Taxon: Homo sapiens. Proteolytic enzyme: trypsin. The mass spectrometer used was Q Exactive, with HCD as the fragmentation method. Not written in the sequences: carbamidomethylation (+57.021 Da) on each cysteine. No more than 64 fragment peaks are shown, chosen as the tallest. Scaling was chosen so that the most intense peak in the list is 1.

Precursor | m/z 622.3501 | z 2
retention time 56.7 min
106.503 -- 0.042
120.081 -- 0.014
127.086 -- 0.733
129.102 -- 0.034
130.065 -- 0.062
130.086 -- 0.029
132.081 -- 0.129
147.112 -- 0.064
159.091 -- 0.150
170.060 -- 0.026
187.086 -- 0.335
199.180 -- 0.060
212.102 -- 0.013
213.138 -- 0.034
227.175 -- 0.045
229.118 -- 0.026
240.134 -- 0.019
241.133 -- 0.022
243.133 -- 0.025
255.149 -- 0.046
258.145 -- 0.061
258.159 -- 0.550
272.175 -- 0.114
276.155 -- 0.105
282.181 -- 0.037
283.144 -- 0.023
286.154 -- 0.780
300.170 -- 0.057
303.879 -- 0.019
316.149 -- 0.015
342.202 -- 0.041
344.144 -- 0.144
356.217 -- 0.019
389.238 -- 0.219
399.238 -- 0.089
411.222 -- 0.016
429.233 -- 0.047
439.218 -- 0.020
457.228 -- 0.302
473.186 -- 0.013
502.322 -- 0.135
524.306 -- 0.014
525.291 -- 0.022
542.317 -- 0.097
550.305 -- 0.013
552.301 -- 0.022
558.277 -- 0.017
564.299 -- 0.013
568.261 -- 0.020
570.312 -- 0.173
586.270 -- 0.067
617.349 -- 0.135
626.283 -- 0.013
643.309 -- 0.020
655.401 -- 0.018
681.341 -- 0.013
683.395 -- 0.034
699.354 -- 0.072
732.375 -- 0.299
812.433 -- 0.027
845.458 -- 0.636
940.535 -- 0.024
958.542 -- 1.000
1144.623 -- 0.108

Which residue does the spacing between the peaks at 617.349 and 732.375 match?
The distance between the peaks is 115.026, which fits the residue mass of aspartate (D), 115.027.

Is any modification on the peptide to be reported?
No reportable modification.

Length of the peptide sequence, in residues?
It contains 10 residues.

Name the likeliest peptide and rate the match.
VWLIDDILEK
ID confidence: 0.99
Also possible: nothing close

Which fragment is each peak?
147.112 -> y1 | 276.155 -> y2 | 389.238 -> y3 | 502.322 -> y4 | 617.349 -> y5 | 732.375 -> y6 | 845.458 -> y7 | 958.542 -> y8 | 1144.623 -> y9 | 286.154 -> b2 | 399.238 -> b3 | 129.102 -> y1-H2O | 130.086 -> y1-NH3 | 258.145 -> y2-H2O | 300.170 -> y5-H2O++ | 940.535 -> y8-H2O | 564.299 -> y9-NH3++ | 258.159 -> a2 | 199.180 -> LI-CO internal | 227.175 -> LI internal | 229.118 -> ID internal | 243.133 -> LE internal | 342.202 -> LID internal | 344.144 -> IDD internal | 356.217 -> ILE internal | 457.228 -> LIDD internal | 159.091 -> immonium W

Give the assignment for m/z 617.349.
At m/z 617.349: y5, corresponding to the last 5 residues (DILEK), charge 1+.

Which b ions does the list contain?
b2 and b3.